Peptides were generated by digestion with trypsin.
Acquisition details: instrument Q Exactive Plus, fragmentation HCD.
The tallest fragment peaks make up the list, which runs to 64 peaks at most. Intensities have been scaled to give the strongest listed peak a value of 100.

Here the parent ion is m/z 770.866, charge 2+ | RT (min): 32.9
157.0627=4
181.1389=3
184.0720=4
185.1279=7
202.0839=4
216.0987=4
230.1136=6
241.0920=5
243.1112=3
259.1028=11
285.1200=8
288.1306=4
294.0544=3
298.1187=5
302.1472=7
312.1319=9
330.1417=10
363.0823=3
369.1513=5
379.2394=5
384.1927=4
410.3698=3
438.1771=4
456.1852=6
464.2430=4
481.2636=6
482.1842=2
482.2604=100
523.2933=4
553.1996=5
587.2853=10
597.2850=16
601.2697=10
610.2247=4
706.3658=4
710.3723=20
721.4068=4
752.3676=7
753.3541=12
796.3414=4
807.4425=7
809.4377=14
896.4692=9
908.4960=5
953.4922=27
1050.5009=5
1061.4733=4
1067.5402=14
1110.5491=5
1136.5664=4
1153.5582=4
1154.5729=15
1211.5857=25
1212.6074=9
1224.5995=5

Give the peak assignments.
* 185.1279 = y(1) +R[Label:13C(6)15N(4)]
* 482.2604 = y(4) +PAE
* 597.2850 = y(5) +D
* 710.3723 = y(6) +L
* 809.4377 = y(7) +V
* 896.4692 = y(8) +S
* 953.4922 = y(9) +G
* 1067.5402 = y(10) +N
* 1154.5729 = y(11) +S
* 1211.5857 = y(12) +G
* 202.0839 = b(3) +SGG
* 259.1028 = b(4) +G
* 330.1417 = b(5) +A
* 464.2430 = y(4)-18
* 1050.5009 = y(10)-17
* 1136.5664 = y(11)-18
* 184.0720 = b(3)-18
* 241.0920 = b(4)-18
* 312.1319 = b(5)-18
* 369.1513 = b(6)-18
* 456.1852 = b(7)-18
* 302.1472 = a(5)
* 216.0987 = internal-AGS
* 243.1112 = internal-GGGA

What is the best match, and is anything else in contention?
{"SGGGAGSNGSVLDPAER[Label:13C(6)15N(4)]": "99%"}